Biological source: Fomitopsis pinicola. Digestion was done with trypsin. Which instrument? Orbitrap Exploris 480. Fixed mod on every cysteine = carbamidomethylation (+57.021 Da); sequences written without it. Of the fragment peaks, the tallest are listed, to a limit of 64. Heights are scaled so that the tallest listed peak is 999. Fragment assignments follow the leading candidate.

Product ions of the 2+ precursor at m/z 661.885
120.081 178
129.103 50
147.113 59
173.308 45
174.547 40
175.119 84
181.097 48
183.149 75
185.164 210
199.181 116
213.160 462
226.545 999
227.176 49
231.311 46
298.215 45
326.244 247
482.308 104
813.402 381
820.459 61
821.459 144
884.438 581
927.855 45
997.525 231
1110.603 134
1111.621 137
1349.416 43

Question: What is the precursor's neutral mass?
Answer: 1321.755 Da, from (m/z − 1.00728) × 2.

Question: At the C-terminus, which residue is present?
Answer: R = arginine.

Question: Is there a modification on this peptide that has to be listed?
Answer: Nope.

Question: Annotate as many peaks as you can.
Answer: {"y1 +R": 175.119, "y4 +PPL": 482.308, "y7 +GNC": 813.402, "y8 +A": 884.438, "y9 +I": 997.525, "y10 +L": 1110.603, "b2 +LV": 213.160, "b3 +L": 326.244, "a2": 185.164, "LI-CO internal": 199.181, "LI internal": 227.176, "LIA internal": 298.215}

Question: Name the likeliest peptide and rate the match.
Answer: LVLIAGNCPPLR [very high, 99%]

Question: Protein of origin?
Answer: 60S ribosomal protein L30 (DAEQUDRAFT_688540, A0A165RG68, Daedalea quercina), residues 47 to 58; the same sequence is also encoded elsewhere (other genes: 1).

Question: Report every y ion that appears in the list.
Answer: y1, y4, y7, y8, y9 and y10.